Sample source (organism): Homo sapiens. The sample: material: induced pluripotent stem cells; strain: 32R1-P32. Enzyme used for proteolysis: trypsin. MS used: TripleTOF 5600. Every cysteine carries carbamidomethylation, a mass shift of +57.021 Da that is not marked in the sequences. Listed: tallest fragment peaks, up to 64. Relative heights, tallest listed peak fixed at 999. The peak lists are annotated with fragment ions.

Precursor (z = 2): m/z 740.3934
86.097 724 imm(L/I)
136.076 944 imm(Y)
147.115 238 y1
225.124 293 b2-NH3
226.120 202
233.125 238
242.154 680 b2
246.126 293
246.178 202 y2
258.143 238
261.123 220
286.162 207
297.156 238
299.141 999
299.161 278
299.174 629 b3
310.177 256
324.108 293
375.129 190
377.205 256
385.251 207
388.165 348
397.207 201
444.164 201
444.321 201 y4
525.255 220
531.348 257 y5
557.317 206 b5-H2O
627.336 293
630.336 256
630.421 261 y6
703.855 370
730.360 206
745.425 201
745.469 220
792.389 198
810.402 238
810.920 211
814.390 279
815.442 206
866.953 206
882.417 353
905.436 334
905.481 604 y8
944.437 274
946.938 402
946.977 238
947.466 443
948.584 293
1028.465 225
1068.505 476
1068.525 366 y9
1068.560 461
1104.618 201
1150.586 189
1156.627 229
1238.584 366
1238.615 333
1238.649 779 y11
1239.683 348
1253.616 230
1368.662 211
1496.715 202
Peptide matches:
1. LQGLYCDVSVVVK: 99%
Modifications: only the fixed ones; Theoretical neutral mass: 1478.7803 Da; Precursor error: -5.4 ppm; Bond coverage: 9 of 12; Source protein: Nucleus accumbens-associated protein 1 (NACC1, Q96RE7); Location: 25-37; Organism: Homo sapiens; Stretches of unproven order: L1-Q2, C6-D7